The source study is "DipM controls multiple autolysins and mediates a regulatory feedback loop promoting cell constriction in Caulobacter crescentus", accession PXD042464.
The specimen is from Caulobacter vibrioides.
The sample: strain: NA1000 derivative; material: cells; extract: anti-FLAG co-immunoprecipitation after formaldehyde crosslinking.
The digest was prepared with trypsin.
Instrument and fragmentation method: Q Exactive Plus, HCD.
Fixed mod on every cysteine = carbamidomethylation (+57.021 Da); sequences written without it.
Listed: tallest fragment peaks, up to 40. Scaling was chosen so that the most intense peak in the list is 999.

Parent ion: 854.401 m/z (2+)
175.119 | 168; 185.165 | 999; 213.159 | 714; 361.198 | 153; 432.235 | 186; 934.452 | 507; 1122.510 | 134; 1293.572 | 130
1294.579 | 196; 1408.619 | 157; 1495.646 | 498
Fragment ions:
y1 +R	175.12
y2 +W	361.20
y3 +A	432.24
y7	934.45
y9 +GM	1122.51
y11 +GN	1293.57
y12 +D	1408.62
y13 +S	1495.65
b2 +IV	213.16
a2	185.17
y11 iso1	1294.58
Candidate: IVSDGNGMNAW(+31.99)VAWR 0.85
Chemical formula: C74H110N22O23S; Backbone bonds with an ion: 8 of 14; Organism: Gallus gallus; Neutral mass: 1706.787 Da; Order taken from the database: I1-V2, G5-N6, G7-M8, N9-V12